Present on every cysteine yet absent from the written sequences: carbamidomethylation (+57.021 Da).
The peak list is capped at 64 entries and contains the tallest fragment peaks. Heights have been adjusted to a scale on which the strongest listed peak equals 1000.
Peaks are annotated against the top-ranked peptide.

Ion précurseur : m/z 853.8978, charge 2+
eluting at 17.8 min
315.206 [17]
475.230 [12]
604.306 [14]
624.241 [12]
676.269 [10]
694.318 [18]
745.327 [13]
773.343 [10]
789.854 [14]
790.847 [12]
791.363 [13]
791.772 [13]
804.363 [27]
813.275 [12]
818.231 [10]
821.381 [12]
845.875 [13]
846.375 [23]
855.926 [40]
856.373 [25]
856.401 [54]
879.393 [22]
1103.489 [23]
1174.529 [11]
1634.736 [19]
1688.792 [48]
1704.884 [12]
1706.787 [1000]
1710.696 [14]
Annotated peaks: y3 = 315.206, y4 = 475.230, b6 = 604.306, b14++ = 745.327, y8 = 879.393, y10 = 1103.489, y11 = 1174.529, p = 1706.787
Candidates, best first:
1. AAQYVASHPGEVCPAK with a sodium ion in place of a proton (+21.982 Da); the site is not settled (confidence 40%)
Precursor neutral mass: 1705.781 Da

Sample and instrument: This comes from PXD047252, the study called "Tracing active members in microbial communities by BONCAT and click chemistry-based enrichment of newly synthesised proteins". The study covers Saccharomyces cerevisiae and Escherichia coli str. K-12 substr. W3110. Recorded for this sample: extract: newly synthesised protein eluate (amino acid-blocked streptavidin beads). Protein cleavage by trypsin. Note that the instrument was Bruker Daltonics timsTOF series.